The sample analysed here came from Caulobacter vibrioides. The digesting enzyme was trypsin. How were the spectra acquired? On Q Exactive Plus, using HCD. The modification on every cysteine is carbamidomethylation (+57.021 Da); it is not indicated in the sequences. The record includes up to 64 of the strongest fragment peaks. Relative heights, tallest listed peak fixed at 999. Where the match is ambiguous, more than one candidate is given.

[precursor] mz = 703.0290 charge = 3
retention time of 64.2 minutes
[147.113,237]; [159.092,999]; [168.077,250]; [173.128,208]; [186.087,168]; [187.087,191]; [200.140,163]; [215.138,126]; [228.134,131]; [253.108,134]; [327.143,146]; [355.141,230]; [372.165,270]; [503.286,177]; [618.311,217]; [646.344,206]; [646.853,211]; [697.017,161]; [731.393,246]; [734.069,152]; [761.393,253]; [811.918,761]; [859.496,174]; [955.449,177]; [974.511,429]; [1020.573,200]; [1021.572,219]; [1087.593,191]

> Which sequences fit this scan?
QGWLTTEGFLDKIDENLK (secure)

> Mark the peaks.
147.11: y1 | 503.29: y4 | 618.31: y5 | 731.39: y6 | 859.50: y7 | 974.51: y8 | 1087.59: y9 | 646.34: y11^2 | 761.39: y13^2 | 811.92: y14^2 | 186.09: b2 | 372.17: b3 | 168.08: b2-18 | 355.14: b3-17 | 697.02: precursor-18^3 | 200.14: int. NL-28 | 215.14: int. LT | 228.13: int. NL | 159.09: imm(W)

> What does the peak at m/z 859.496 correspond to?
That's y7 at m/z 859.496, in other words the last 7 residues (KIDENLK), charge 1+.

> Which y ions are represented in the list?
y1, y4, y5, y6, y7, y8, y9, y11, y13 and y14.

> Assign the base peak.
Ion: imm(W). m/z: 159.092. Corresponds to the immonium ion of tryptophan.

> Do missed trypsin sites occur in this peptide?
1 left uncut: after K12.